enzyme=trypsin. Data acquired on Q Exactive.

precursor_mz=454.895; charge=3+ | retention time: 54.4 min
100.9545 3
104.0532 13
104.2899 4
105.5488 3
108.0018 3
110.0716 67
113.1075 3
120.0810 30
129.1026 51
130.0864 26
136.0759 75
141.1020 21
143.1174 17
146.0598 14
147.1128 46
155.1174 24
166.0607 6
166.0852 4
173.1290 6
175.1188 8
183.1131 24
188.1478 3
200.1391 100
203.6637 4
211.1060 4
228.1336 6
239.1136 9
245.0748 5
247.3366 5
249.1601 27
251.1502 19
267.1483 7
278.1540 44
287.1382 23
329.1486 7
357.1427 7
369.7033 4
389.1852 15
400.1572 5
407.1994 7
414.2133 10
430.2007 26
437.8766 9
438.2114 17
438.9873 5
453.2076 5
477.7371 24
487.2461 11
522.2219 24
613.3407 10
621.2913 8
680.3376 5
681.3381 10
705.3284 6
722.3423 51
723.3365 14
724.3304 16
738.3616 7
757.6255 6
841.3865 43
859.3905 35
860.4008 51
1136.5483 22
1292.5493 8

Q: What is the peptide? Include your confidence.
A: NIYIHTVDEMK
Reliability: 99%

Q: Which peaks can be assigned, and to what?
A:
imm(M)	104.0532
imm(H)	110.0716
y1-H2O	129.1026
y1-NH3	130.0864
imm(Y)	136.0759
y1	147.1128
a2	200.1391
b2-NH3	211.1060
b2	228.1336
HT internal	239.1136
DE internal	245.0748
IH internal	251.1502
y2	278.1540
y3-H2O	389.1852
y3	407.1994
YIH internal	414.2133
y7^2+	430.2007
HTVD internal	453.2076
y8-H2O^2+	477.7371
b4-NH3	487.2461
y4	522.2219
y5	621.2913
y6	722.3423
y7-H2O	841.3865
y7	859.3905

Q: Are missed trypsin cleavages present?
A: There are none.